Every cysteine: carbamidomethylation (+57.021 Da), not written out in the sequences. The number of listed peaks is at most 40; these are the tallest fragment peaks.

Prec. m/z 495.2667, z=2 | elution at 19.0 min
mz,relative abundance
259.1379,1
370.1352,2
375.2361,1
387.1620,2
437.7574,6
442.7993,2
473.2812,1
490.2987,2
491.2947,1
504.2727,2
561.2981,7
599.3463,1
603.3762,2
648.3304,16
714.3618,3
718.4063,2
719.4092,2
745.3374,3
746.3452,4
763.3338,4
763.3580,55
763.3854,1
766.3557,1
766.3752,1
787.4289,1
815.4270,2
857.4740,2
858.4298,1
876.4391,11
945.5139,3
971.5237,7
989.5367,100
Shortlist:
* IIDSGEVTR (confidence 50%)
* LIDSGEVTR (confidence 50%)
The I/L forms fit the peaks equally well.
Interpreted peaks (first sequence): y3 = 375.2361, y4 = 504.2727, y5 = 561.2981, y6 = 648.3304, y7 = 763.3580, y8 = 876.4391, b7 = 714.3618, b8 = 815.4270, y2-NH3 = 259.1379, y7-H2O = 745.3374, y7-NH3 = 746.3452, y8-H2O = 858.4298

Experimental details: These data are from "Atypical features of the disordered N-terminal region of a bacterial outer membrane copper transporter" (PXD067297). The sample was taken from Caulobacter vibrioides NA1000. Proteolysis was carried out with trypsin. The data come from timsTOF Pro.